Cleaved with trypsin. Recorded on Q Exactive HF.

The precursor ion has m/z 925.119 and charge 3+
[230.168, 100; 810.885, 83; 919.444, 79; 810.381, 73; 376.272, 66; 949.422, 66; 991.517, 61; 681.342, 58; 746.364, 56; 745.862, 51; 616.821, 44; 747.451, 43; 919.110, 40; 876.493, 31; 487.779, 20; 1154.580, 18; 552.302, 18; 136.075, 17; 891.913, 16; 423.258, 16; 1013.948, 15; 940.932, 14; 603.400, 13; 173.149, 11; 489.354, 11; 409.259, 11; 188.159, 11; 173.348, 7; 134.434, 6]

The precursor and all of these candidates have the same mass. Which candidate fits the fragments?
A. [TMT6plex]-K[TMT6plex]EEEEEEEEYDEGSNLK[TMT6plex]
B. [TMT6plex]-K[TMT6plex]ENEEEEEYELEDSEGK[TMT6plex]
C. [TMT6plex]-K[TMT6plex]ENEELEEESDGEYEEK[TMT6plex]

Option A.

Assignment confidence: 99%
Peaks accounted for: 230.168 (cleaved tag); 810.885 (b(9)++ isotope); 919.444 (precursor-NH3+++); 810.381 (b(9)++); 376.272 (y(1)); 949.422 (b(11)++); 991.517 (y(7)); 681.342 (b(7)++); 746.364 (b(8)++ isotope); 745.862 (b(8)++); 616.821 (b(6)++); 747.451 (y(5)); 919.110 (precursor-H2O+++); 876.493 (y(6)); 487.779 (b(4)++); 1154.580 (y(8)); 552.302 (b(5)++); 136.075 (imm. Y); 891.913 (b(10)++); 423.258 (b(3)++); 1013.948 (b(12)++); 603.400 (y(3)); 489.354 (y(2))